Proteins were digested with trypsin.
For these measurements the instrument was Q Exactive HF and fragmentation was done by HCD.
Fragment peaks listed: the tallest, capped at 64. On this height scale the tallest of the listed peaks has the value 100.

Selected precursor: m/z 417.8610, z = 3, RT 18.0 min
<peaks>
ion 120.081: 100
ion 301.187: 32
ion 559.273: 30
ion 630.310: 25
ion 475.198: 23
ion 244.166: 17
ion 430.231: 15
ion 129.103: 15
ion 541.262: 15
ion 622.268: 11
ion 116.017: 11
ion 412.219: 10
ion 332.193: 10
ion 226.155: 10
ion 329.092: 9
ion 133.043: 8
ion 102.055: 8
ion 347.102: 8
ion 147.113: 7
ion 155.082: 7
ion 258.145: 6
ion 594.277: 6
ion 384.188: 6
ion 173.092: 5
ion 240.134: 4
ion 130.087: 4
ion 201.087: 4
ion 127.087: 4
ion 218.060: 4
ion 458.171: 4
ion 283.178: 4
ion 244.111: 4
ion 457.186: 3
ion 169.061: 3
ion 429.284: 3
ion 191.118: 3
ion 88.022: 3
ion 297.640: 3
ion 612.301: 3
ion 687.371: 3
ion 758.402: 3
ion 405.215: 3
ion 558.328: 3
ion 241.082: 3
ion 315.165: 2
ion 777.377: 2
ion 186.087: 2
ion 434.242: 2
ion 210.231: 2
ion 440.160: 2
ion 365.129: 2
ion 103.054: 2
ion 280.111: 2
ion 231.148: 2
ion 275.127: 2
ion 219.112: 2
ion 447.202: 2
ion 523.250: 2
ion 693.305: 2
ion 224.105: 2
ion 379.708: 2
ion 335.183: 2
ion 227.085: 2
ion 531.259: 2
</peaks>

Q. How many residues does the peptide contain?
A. Its length is 11 residues.

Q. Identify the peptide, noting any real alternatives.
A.
#1 KEGC(cam)FAEEGPK (99%)

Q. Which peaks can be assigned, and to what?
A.
102.055: Imm-E
120.081: Imm-F
127.087: int GP-CO
129.103: y1-H2O
130.087: y1-NH3
133.043: Imm-C(cam)
147.113: y1
155.082: int GP
173.092: int AE-CO
191.118: int FA-CO
201.087: int AE
218.060: int GC(cam)
219.112: int FA
226.155: y2-H2O
240.134: b2-H2O
244.166: y2
258.145: b2
283.178: y3-H2O
301.187: y3
315.165: b3
329.092: int EGC(cam)-H2O
347.102: int EGC(cam)
365.129: int GC(cam)F
412.219: y4-H2O
430.231: y4
447.202: a4
457.186: b4-H2O
458.171: b4-NH3
475.198: b4
541.262: y5-H2O
559.273: y5
612.301: y6-H2O
622.268: b5
630.310: y6
693.305: b6
777.377: y7

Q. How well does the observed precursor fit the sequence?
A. Since the calculated m/z is 417.8607, the error works out to +0.8 ppm.

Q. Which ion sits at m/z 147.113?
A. m/z 147.113, ion y1, the last residue (K), charge 1+.

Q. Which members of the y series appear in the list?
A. y1, y2, y3, y4, y5, y6 and y7.

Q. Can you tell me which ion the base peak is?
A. The peak at m/z 120.081 comes from Imm-F, that is, the immonium ion of phenylalanine.